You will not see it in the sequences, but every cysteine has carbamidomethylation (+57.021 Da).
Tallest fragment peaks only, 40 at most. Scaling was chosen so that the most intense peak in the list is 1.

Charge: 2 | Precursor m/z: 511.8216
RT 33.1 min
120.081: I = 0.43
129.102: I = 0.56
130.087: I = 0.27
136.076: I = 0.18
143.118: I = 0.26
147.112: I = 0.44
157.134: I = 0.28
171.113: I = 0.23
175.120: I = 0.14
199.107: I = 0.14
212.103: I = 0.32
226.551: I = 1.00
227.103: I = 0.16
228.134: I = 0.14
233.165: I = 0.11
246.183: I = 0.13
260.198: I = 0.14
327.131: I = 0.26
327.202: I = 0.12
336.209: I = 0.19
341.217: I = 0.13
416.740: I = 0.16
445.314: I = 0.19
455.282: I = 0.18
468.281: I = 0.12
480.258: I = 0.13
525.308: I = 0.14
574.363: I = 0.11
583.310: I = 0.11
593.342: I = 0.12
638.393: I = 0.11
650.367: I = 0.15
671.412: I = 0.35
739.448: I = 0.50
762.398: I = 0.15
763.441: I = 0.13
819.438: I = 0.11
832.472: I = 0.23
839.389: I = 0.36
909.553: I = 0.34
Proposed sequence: LGITQHLIK
Confidence: 99%
Theoretical neutral mass: 1021.6284 Da
Mass error: +0.2 ppm
Share of listed intensity explained: 37%
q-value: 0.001
Measured neutral mass: 1021.629 Da
Residues the ladder does not order: Q5-H6
Fragment matches:
y1	147.112
y2	260.198
y5	638.393
y6	739.448
y8	909.553
y8^2+	455.282
b2	171.113
b6	650.367
b7	763.441
y1-H2O	129.102
y1-NH3	130.087
a2	143.118
int ITQH	480.258

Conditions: The biological material was derived from Fomitopsis pinicola. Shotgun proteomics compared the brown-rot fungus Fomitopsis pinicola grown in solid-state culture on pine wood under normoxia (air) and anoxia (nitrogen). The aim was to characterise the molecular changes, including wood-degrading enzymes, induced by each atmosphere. Protease used: trypsin. Which instrument? Orbitrap Exploris 480.